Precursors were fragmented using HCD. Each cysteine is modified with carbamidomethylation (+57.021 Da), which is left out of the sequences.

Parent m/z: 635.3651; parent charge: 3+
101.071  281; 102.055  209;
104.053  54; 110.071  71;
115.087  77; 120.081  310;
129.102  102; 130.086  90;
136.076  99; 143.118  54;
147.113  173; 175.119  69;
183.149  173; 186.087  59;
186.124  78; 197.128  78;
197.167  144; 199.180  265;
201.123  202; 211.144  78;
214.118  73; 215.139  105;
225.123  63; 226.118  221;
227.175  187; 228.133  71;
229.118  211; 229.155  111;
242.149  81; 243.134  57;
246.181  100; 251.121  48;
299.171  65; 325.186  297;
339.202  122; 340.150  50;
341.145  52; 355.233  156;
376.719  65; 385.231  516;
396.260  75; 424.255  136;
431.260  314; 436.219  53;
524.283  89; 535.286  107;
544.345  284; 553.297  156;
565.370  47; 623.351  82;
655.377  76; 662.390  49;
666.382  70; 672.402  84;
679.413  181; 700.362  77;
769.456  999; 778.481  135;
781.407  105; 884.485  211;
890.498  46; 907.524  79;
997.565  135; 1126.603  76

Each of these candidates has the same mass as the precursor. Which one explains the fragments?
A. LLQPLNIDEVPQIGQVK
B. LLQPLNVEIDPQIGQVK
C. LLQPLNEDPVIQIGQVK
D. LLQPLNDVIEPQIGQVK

B fits best.

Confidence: 99%
Peak labels:
y7	769.456
y7 2+	385.231
y4	431.260
internal PLN	325.186
y5	544.345
imm(Q)	101.071
a2	199.180
internal QP	226.118
y8	884.485
internal VE	229.118
imm(E)	102.055
internal VE-CO	201.123
b2	227.175
b6	679.413
internal PL-CO	183.149
y1	147.113
b3	355.233
internal PLNVE	553.297
internal PLNV	424.255
b7	778.481
y9	997.565
internal LQP	339.202
y2-NH3	229.155
internal EI-CO	215.139
y1-H2O	129.102
y2	246.181
y1-NH3	130.086
internal PQIGQ	524.283
y6	672.402
internal PQIGQV	623.351
internal LQ	242.149
b8	907.524
internal NV-CO	186.124
internal PL	211.144
y10	1126.603
y6-NH3	655.377
internal NV	214.118
internal LN	228.133
internal PLNVEI	666.382
internal QIG	299.171
y7-NH3 2+	376.719
internal EI-H2O	225.123
internal GQ	186.087
internal EI	243.134
internal DPQ	341.145
b6-NH3	662.390
b5	565.370
b8-NH3	890.498